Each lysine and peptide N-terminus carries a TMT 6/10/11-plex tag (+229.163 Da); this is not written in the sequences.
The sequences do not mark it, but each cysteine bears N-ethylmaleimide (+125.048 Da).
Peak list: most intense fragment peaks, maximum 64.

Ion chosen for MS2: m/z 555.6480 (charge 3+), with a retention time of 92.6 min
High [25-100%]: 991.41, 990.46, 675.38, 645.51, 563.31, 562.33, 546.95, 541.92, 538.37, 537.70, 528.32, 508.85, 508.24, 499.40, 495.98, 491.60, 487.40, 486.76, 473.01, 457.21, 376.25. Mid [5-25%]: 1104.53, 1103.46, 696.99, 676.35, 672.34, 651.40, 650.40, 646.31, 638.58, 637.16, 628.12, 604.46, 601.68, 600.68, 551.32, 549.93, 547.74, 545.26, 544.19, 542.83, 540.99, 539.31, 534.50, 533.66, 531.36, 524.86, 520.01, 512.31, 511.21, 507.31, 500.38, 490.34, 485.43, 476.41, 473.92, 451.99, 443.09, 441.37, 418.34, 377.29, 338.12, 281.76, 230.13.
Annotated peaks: y1 +K (376.25) | b8²⁺ (645.51) | y2²⁺ or b3²⁺ (281.76) | b4²⁺ or y3²⁺ (338.12) | b6-H2O²⁺ or y5-H2O²⁺ (486.76) | y5²⁺ or b6²⁺ (495.98) | y2 or b3 (562.33) | y3 or b4 (675.38) | y5 or b6 (990.46) | b7 or y6 (1103.46) | p-H2O³⁺ (549.93)
Possible sequences:
#1 NAFISCIWK (confident, 99%)
Mods: only the fixed ones
Chemical formula: C73[13C]8H123N15[15N]2O18S
Cleavages seen: 1 of 8
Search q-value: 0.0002
Protein match: Exocyst complex component 1 (Exoc1, Q8R3S6)
Residues: 109-117

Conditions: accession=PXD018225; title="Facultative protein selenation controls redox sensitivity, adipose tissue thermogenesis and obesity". Taxon: Mus musculus. The digest was prepared with trypsin. Fragment spectra were generated by CID and measured on LTQ Orbitrap Velos. The fragment scans are low resolution (about ±0.5 m/z).